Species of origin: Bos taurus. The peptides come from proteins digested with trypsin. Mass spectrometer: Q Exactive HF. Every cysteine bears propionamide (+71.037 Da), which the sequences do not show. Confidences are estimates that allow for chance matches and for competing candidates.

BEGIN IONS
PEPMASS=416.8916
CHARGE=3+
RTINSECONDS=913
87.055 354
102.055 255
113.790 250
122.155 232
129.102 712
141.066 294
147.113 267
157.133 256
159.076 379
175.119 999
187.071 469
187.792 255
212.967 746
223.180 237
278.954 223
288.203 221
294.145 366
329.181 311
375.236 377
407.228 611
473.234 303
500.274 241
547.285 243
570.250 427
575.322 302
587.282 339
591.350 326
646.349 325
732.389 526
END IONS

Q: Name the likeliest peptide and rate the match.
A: {"KETNNAAIIM[Oxidation]K": "99%"}

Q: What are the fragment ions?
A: 87.055 imm(N), 102.055 imm(E), 129.102 y1-H2O, 147.113 y1, 294.145 y2, 407.228 y3, 473.234 b4, 570.250 b5-NH3, 587.282 b5, 591.350 y5

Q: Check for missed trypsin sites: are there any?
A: No cut occurred after K1, so the count is 1.

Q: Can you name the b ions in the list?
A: b4 and b5.

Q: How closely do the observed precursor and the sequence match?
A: Against the calculated m/z of 416.8921, the error is -1.1 ppm.